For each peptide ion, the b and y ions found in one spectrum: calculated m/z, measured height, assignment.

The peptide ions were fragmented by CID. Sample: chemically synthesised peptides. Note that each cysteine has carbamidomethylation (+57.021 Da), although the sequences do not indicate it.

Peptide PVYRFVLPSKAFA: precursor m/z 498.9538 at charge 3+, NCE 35
mz=197.1284 int=5.4 [b2];
mz=237.1234 int=3.0 [y2];
mz=258.6501 int=2.1 [b4^2];
mz=262.1474 int=0.9 [y5^2];
mz=308.1605 int=1.1 [y3];
mz=310.6738 int=44.7 [y6^2];
mz=332.1843 int=7.5 [b5^2];
mz=360.1918 int=2.6 [b3];
mz=381.7185 int=42.3 [b6^2];
mz=416.7500 int=3.1 [y8^2];
mz=436.2554 int=8.2 [y4];
mz=438.2605 int=76.1 [b7^2];
mz=486.7869 int=14.5 [b8^2];
mz=490.2842 int=53.6 [y9^2];
mz=516.2929 int=4.8 [b4];
mz=523.2875 int=7.2 [y5];
mz=530.3029 int=2.1 [b9^2];
mz=568.3348 int=5.8 [y10^2];
mz=594.3504 int=3.3 [b10^2];
mz=620.3402 int=100.0 [y6];
mz=629.8690 int=8.9 [b11^2];
mz=649.8664 int=44.2 [y11^2];
mz=663.3613 int=6.9 [b5];
mz=699.4006 int=19.8 [y12^2];
mz=703.4032 int=10.7 [b12^2];
mz=733.4243 int=9.8 [y7];
mz=762.4297 int=28.8 [b6];
mz=832.4927 int=0.4 [y8];
mz=875.5138 int=17.4 [b7];
mz=972.5665 int=0.1 [b8];
mz=979.5612 int=0.2 [y9];
mz=1059.5986 int=0.3 [b9]

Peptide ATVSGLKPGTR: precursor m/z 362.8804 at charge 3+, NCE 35
mz=167.0977 int=0.1 [y3^2];
mz=173.0921 int=9.5 [b2];
mz=175.1190 int=0.2 [y1];
mz=215.6241 int=6.0 [y4^2];
mz=272.1605 int=0.9 [b3];
mz=276.1666 int=0.1 [y2];
mz=279.6715 int=1.4 [y5^2];
mz=329.2001 int=4.7 [b7^2];
mz=333.1881 int=0.9 [y3];
mz=364.7243 int=0.3 [y7^2];
mz=377.7265 int=0.2 [b8^2];
mz=406.2372 int=0.1 [b9^2];
mz=408.2403 int=26.2 [y8^2];
mz=416.2140 int=0.2 [b5];
mz=430.2408 int=10.5 [y4];
mz=457.7745 int=100.0 [y9^2];
mz=508.2984 int=10.2 [y10^2];
mz=529.2980 int=1.1 [b6];
mz=558.3358 int=0.2 [y5];
mz=657.3930 int=1.2 [b7];
mz=728.4413 int=0.1 [y7]

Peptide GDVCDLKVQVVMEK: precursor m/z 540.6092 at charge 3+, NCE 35
mz=173.0557 int=1.0 [b2];
mz=204.1016 int=0.2 [y3^2];
mz=253.6358 int=0.2 [y4^2];
mz=272.1241 int=6.2 [b3];
mz=276.1554 int=2.5 [y2];
mz=303.1700 int=1.0 [y5^2];
mz=367.1993 int=3.3 [y6^2];
mz=394.6840 int=1.3 [b7^2];
mz=407.1959 int=4.4 [y3];
mz=416.7335 int=4.1 [y7^2];
mz=432.1548 int=5.9 [b4];
mz=444.2182 int=4.0 [b8^2];
mz=480.7810 int=10.8 [y8^2];
mz=506.2643 int=12.4 [y4];
mz=508.2475 int=12.3 [b9^2];
mz=547.1817 int=0.9 [b5];
mz=557.7817 int=3.7 [b10^2];
mz=594.8365 int=44.7 [y10^2];
mz=605.3327 int=13.8 [y5];
mz=607.3159 int=3.4 [b11^2];
mz=660.2657 int=6.0 [b6];
mz=672.8361 int=11.7 [b12^2];
mz=674.8518 int=100.0 [y11^2];
mz=724.3860 int=25.6 [y12^2];
mz=733.3913 int=7.2 [y6];
mz=737.3574 int=2.2 [b13^2];
mz=788.3607 int=3.0 [b7];
mz=832.4597 int=4.5 [y7];
mz=887.4291 int=3.5 [b8];
mz=960.5547 int=0.2 [y8];
mz=1015.4877 int=0.8 [b9];
mz=1073.6387 int=0.2 [y9];
mz=1114.5562 int=0.2 [b10]

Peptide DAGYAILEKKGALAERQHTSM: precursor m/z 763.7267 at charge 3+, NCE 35
mz=237.0903 int=0.8 [y2];
mz=238.1021 int=0.1 [y4^2];
mz=244.0928 int=6.1 [b3];
mz=302.1314 int=0.5 [y5^2];
mz=338.1380 int=1.8 [y3];
mz=380.1819 int=3.1 [y6^2];
mz=407.1561 int=6.6 [b4];
mz=475.1969 int=3.9 [y4];
mz=478.1932 int=13.8 [b5];
mz=480.2218 int=1.3 [y8^2];
mz=481.2531 int=0.4 [b9^2];
mz=545.3006 int=0.9 [b10^2];
mz=572.2824 int=2.7 [y10^2];
mz=591.2773 int=8.6 [b6];
mz=600.7932 int=6.4 [y11^2];
mz=603.2555 int=2.0 [y5];
mz=609.3299 int=2.8 [b12^2];
mz=664.8406 int=10.0 [y12^2];
mz=704.3614 int=5.0 [b7];
mz=728.8881 int=26.3 [y13^2];
mz=759.3566 int=0.6 [y6];
mz=793.4094 int=18.2 [y14^2];
mz=833.4039 int=8.5 [b8];
mz=843.9623 int=6.5 [b16^2];
mz=849.9514 int=64.1 [y15^2];
mz=888.3992 int=10.1 [y7];
mz=906.4935 int=61.4 [y16^2];
mz=907.9916 int=29.0 [b17^2];
mz=942.0120 int=100.0 [y17^2];
mz=959.4363 int=12.9 [y8];
mz=961.4989 int=3.0 [b9];
mz=976.5211 int=39.3 [b18^2];
mz=1023.5437 int=11.0 [y18^2];
mz=1027.0449 int=9.1 [b19^2];
mz=1052.0544 int=28.7 [y19^2];
mz=1070.5609 int=2.4 [b20^2];
mz=1072.5204 int=5.2 [y9];
mz=1087.5730 int=0.7 [y20^2];
mz=1089.5939 int=3.6 [b10];
mz=1143.5575 int=1.4 [y10];
mz=1146.6154 int=0.5 [b11];
mz=1200.5790 int=5.4 [y11];
mz=1217.6525 int=0.8 [b12];
mz=1328.6740 int=1.3 [y12];
mz=1330.7366 int=0.7 [b13];
mz=1401.7737 int=0.1 [b14];
mz=1456.7689 int=0.1 [y13];
mz=1530.8163 int=0.6 [b15];
mz=1585.8115 int=0.1 [y14];
mz=1814.9760 int=0.1 [b17]

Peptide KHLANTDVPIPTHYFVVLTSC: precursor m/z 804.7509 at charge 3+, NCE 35
mz=266.0805 int=9.3 [y2];
mz=266.1612 int=9.3 [b2];
mz=333.1901 int=0.4 [b6^2];
mz=367.1282 int=8.5 [y3];
mz=379.2452 int=0.4 [b3];
mz=440.2378 int=0.8 [b8^2];
mz=450.2823 int=0.5 [b4];
mz=480.2122 int=10.1 [y4];
mz=488.7642 int=2.0 [b9^2];
mz=545.3062 int=6.8 [b10^2];
mz=563.2735 int=1.0 [y9^2];
mz=564.3253 int=0.7 [b5];
mz=579.2807 int=4.9 [y5];
mz=644.3564 int=2.1 [b12^2];
mz=662.3237 int=4.2 [y11^2];
mz=665.3729 int=1.8 [b6];
mz=678.3491 int=2.1 [y6];
mz=712.8859 int=0.5 [b13^2];
mz=718.8658 int=1.8 [y12^2];
mz=767.3922 int=4.5 [y13^2];
mz=780.3999 int=5.0 [b7];
mz=794.4175 int=1.4 [b14^2];
mz=825.4175 int=0.4 [y7];
mz=867.9517 int=3.2 [b15^2];
mz=874.4398 int=0.3 [y15^2];
mz=879.4683 int=3.2 [b8];
mz=917.4860 int=28.4 [b16^2];
mz=924.9637 int=0.5 [y16^2];
mz=976.5211 int=1.2 [b9];
mz=981.9851 int=0.3 [y17^2];
mz=988.4808 int=0.7 [y8];
mz=1017.5037 int=1.0 [y18^2];
mz=1023.5622 int=100.0 [b18^2];
mz=1074.0861 int=85.3 [b19^2];
mz=1089.6051 int=3.7 [b10];
mz=1117.6021 int=46.5 [b20^2];
mz=1125.5398 int=0.5 [y9];
mz=1186.6578 int=0.4 [b11];
mz=1226.5874 int=0.2 [y10];
mz=1287.7056 int=0.3 [b12];
mz=1323.6401 int=2.5 [y11];
mz=1424.7645 int=0.1 [b13];
mz=1436.7242 int=0.2 [y12];
mz=1533.7770 int=0.1 [y13];
mz=1632.8455 int=0.1 [y14];
mz=1933.0331 int=0.1 [b17]

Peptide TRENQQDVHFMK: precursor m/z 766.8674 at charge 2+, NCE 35
mz=258.1561 int=1.7 [b2];
mz=278.1533 int=2.0 [y2];
mz=387.1987 int=1.4 [b3];
mz=425.2217 int=12.3 [y3];
mz=436.6965 int=0.8 [b7^2];
mz=452.7209 int=1.2 [y7^2];
mz=501.2416 int=0.6 [b4];
mz=554.7601 int=47.0 [b9^2];
mz=562.2806 int=9.3 [y4];
mz=628.2944 int=51.2 [b10^2];
mz=629.3002 int=3.3 [b5];
mz=638.2930 int=4.5 [y10^2];
mz=661.3490 int=35.0 [y5];
mz=693.8146 int=27.1 [b11^2];
mz=716.3435 int=5.5 [y11^2];
mz=757.3588 int=100.0 [b6];
mz=776.3760 int=1.9 [y6];
mz=872.3857 int=60.5 [b7];
mz=904.4346 int=3.0 [y7];
mz=971.4541 int=28.2 [b8];
mz=1032.4932 int=0.5 [y8];
mz=1108.5131 int=20.1 [b9];
mz=1146.5360 int=1.4 [y9];
mz=1255.5814 int=6.7 [b10];
mz=1275.5786 int=2.1 [y10];
mz=1386.6219 int=1.5 [b11]

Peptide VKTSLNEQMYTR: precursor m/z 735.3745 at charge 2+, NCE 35
mz=228.1707 int=10.5 [b2];
mz=276.1666 int=4.7 [y2];
mz=322.1923 int=0.2 [b6^2];
mz=329.2183 int=7.0 [b3];
mz=386.7136 int=0.8 [b7^2];
mz=414.1895 int=0.6 [y6^2];
mz=416.2504 int=2.0 [b4];
mz=439.2299 int=13.2 [y3];
mz=471.2109 int=0.6 [y7^2];
mz=516.2631 int=0.3 [b9^2];
mz=527.7529 int=2.4 [y8^2];
mz=529.3344 int=8.1 [b5];
mz=570.2704 int=35.3 [y4];
mz=571.2690 int=7.8 [y9^2];
mz=621.7928 int=3.5 [y10^2];
mz=643.3774 int=6.0 [b6];
mz=648.3187 int=1.3 [b11^2];
mz=685.8403 int=40.0 [y11^2];
mz=698.3290 int=21.5 [y5];
mz=772.4199 int=6.3 [b7];
mz=827.3716 int=20.8 [y6];
mz=900.4785 int=5.4 [b8];
mz=941.4146 int=52.0 [y7];
mz=1031.5190 int=8.7 [b9];
mz=1054.4987 int=20.3 [y8];
mz=1141.5306 int=47.8 [y9];
mz=1194.5823 int=6.3 [b10];
mz=1242.5784 int=100.0 [y10];
mz=1295.6300 int=4.0 [b11];
mz=1370.6732 int=0.3 [y11]

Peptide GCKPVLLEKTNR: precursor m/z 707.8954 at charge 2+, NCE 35
mz=218.0594 int=1.8 [b2];
mz=289.1619 int=1.4 [y2];
mz=328.1834 int=0.6 [b6^2];
mz=346.1544 int=1.8 [b3];
mz=380.7192 int=0.1 [y6^2];
mz=390.2096 int=4.7 [y3];
mz=437.2613 int=1.0 [y7^2];
mz=443.2071 int=1.2 [b4];
mz=449.2468 int=0.1 [b8^2];
mz=486.7955 int=0.5 [y8^2];
mz=513.2943 int=0.3 [b9^2];
mz=518.3045 int=11.8 [y4];
mz=535.3218 int=9.6 [y9^2];
mz=542.2755 int=1.8 [b5];
mz=563.8181 int=0.2 [b10^2];
mz=599.3693 int=25.1 [y10^2];
mz=620.8395 int=0.7 [b11^2];
mz=647.3471 int=13.4 [y5];
mz=655.3596 int=4.4 [b6];
mz=679.3846 int=3.1 [y11^2];
mz=760.4312 int=15.9 [y6];
mz=768.4437 int=4.7 [b7];
mz=873.5153 int=13.4 [y7];
mz=897.4863 int=5.3 [b8];
mz=972.5837 int=4.0 [y8];
mz=1025.5812 int=3.3 [b9];
mz=1069.6365 int=100.0 [y9];
mz=1126.6289 int=0.8 [b10];
mz=1197.7313 int=2.5 [y10];
mz=1240.6719 int=1.2 [b11]

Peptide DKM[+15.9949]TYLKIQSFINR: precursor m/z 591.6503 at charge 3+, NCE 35
mz=175.1190 int=0.7 [y1];
mz=196.0859 int=0.3 [b3^2];
mz=244.1292 int=6.6 [b2];
mz=275.1608 int=0.3 [y4^2];
mz=289.1619 int=2.4 [y2];
mz=328.1414 int=0.9 [b5^2];
mz=382.7061 int=0.9 [y6^2];
mz=391.1646 int=2.9 [b3];
mz=402.2459 int=5.0 [y3];
mz=439.2481 int=3.8 [y7^2];
mz=448.7310 int=1.6 [b7^2];
mz=492.2122 int=2.8 [b4];
mz=503.2956 int=8.4 [y8^2];
mz=505.2730 int=8.6 [b8^2];
mz=549.3143 int=8.5 [y4];
mz=559.8376 int=16.2 [y9^2];
mz=569.3022 int=4.8 [b9^2];
mz=612.8183 int=0.8 [b10^2];
mz=636.3464 int=30.3 [y5];
mz=641.3693 int=14.5 [y10^2];
mz=655.2756 int=2.9 [b5];
mz=686.3525 int=2.4 [b11^2];
mz=691.8932 int=49.1 [y11^2];
mz=742.8945 int=1.3 [b12^2];
mz=764.4050 int=28.7 [y6];
mz=765.4109 int=100.0 [y12^2];
mz=768.3597 int=8.7 [b6];
mz=799.9160 int=0.8 [b13^2];
mz=829.4584 int=0.3 [y13^2];
mz=877.4890 int=14.0 [y7];
mz=896.4546 int=6.3 [b7];
mz=1005.5840 int=2.7 [y8];
mz=1009.5387 int=2.1 [b8];
mz=1118.6681 int=0.7 [y9];
mz=1137.5973 int=0.1 [b9];
mz=1224.6293 int=0.1 [b10];
mz=1281.7313 int=0.2 [y10];
mz=1382.7791 int=0.1 [y11]

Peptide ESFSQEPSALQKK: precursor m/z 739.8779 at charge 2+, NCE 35
mz=217.0819 int=1.1 [b2];
mz=275.2078 int=3.7 [y2];
mz=364.1503 int=1.0 [b3];
mz=386.2398 int=3.0 [y7^2];
mz=403.2664 int=4.0 [y3];
mz=451.1823 int=1.9 [b4];
mz=514.7904 int=1.9 [y9^2];
mz=516.3504 int=8.2 [y4];
mz=558.3064 int=10.1 [y10^2];
mz=579.2409 int=3.2 [b5];
mz=587.3875 int=4.3 [y5];
mz=631.8406 int=22.8 [y11^2];
mz=666.8251 int=3.0 [b12^2];
mz=674.4196 int=5.4 [y6];
mz=675.3566 int=17.8 [y12^2];
mz=708.2835 int=15.3 [b6];
mz=771.4723 int=100.0 [y7];
mz=805.3363 int=0.6 [b7];
mz=892.3683 int=1.1 [b8];
mz=900.5149 int=28.9 [y8];
mz=963.4054 int=1.9 [b9];
mz=1028.5735 int=8.0 [y9];
mz=1076.4895 int=3.5 [b10];
mz=1115.6055 int=11.3 [y10];
mz=1204.5481 int=3.1 [b11];
mz=1262.6740 int=0.7 [y11];
mz=1332.6431 int=2.6 [b12];
mz=1349.7059 int=0.3 [y12]

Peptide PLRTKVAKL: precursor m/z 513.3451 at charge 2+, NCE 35
mz=211.1441 int=0.8 [b2];
mz=260.1969 int=4.9 [y2];
mz=330.2262 int=0.1 [y6^2];
mz=331.2340 int=2.5 [y3];
mz=348.2318 int=0.7 [b6^2];
mz=367.2452 int=1.5 [b3];
mz=383.7503 int=2.6 [b7^2];
mz=408.2767 int=0.7 [y7^2];
mz=430.3024 int=1.8 [y4];
mz=447.7978 int=100.0 [b8^2];
mz=464.8188 int=0.9 [y8^2];
mz=468.2929 int=1.9 [b4];
mz=558.3973 int=0.5 [y5];
mz=596.3879 int=3.6 [b5];
mz=659.4450 int=0.7 [y6];
mz=695.4563 int=7.3 [b6];
mz=766.4934 int=15.8 [b7];
mz=815.5461 int=0.9 [y7];
mz=894.5883 int=0.6 [b8]

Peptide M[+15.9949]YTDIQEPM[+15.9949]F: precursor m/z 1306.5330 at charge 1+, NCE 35
mz=410.1744 int=18.0 [y3];
mz=412.1537 int=1.3 [b3];
mz=527.1806 int=5.3 [b4];
mz=539.2170 int=4.8 [y4];
mz=640.2647 int=9.6 [b5];
mz=667.2756 int=10.5 [y5];
mz=768.3232 int=8.8 [b6];
mz=780.3597 int=2.7 [y6];
mz=895.3866 int=1.4 [y7];
mz=897.3658 int=100.0 [b7];
mz=994.4186 int=1.3 [b8];
mz=996.4343 int=3.5 [y8];
mz=1141.4540 int=7.0 [b9];
mz=1159.4976 int=0.7 [y9]

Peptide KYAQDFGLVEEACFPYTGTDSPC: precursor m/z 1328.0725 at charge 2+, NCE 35
mz=478.1602 int=0.8 [y4];
mz=491.2613 int=1.3 [b4];
mz=579.2079 int=1.4 [y5];
mz=606.2882 int=7.9 [b5];
mz=636.2294 int=14.6 [y6];
mz=676.3301 int=1.0 [b12^2];
mz=737.2770 int=14.1 [y7];
mz=753.3566 int=7.1 [b6];
mz=756.3454 int=0.8 [b13^2];
mz=810.3781 int=3.4 [b7];
mz=878.4060 int=0.9 [b15^2];
mz=900.3404 int=3.5 [y8];
mz=923.4622 int=16.8 [b8];
mz=997.3931 int=100.0 [y9];
mz=1010.4615 int=1.2 [b17^2];
mz=1022.5306 int=37.0 [b9];
mz=1089.4961 int=0.1 [b19^2];
mz=1144.4615 int=33.0 [y10];
mz=1151.5731 int=23.6 [b10];
mz=1239.0519 int=0.8 [b22^2];
mz=1280.6157 int=23.7 [b11];
mz=1304.4922 int=13.0 [y11];
mz=1351.6528 int=18.4 [b12];
mz=1375.5293 int=10.0 [y12];
mz=1504.5719 int=6.4 [y13];
mz=1511.6835 int=23.7 [b13];
mz=1633.6145 int=11.8 [y14];
mz=1658.7520 int=64.2 [b14];
mz=1732.6829 int=4.4 [y15];
mz=1755.8047 int=1.4 [b15];
mz=1845.7670 int=0.7 [y16];
mz=1902.7885 int=3.3 [y17];
mz=1918.8680 int=6.6 [b16]

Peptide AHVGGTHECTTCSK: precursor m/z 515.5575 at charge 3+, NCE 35
mz=147.1128 int=0.2 [y1];
mz=209.1033 int=22.5 [b2];
mz=211.6110 int=0.1 [b5^2];
mz=234.1448 int=1.0 [y2];
mz=248.1152 int=0.1 [y4^2];
mz=262.1348 int=0.1 [b6^2];
mz=308.1717 int=12.3 [b3];
mz=330.6642 int=2.7 [b7^2];
mz=365.1932 int=1.0 [b4];
mz=378.6544 int=0.2 [y6^2];
mz=394.1755 int=0.9 [y3];
mz=395.1855 int=4.7 [b8^2];
mz=422.2146 int=0.1 [b5];
mz=443.1757 int=1.2 [y7^2];
mz=475.2009 int=3.7 [b9^2];
mz=495.2232 int=2.7 [y4];
mz=523.2623 int=0.4 [b6];
mz=525.7247 int=0.3 [b10^2];
mz=562.2290 int=0.3 [y9^2];
mz=576.2485 int=1.2 [b11^2];
mz=590.7397 int=2.3 [y10^2];
mz=596.2708 int=4.2 [y5];
mz=619.2504 int=53.0 [y11^2];
mz=656.2639 int=1.4 [b12^2];
mz=660.3212 int=8.3 [b7];
mz=668.7847 int=100.0 [y12^2];
mz=699.7799 int=0.3 [b13^2];
mz=737.3141 int=0.6 [y13^2];
mz=756.3015 int=7.5 [y6];
mz=789.3638 int=0.2 [b8];
mz=885.3441 int=3.3 [y7];
mz=949.3945 int=0.2 [b9];
mz=1022.4030 int=0.3 [y8];
mz=1050.4421 int=0.1 [b10];
mz=1123.4507 int=0.1 [y9];
mz=1237.4937 int=0.1 [y11]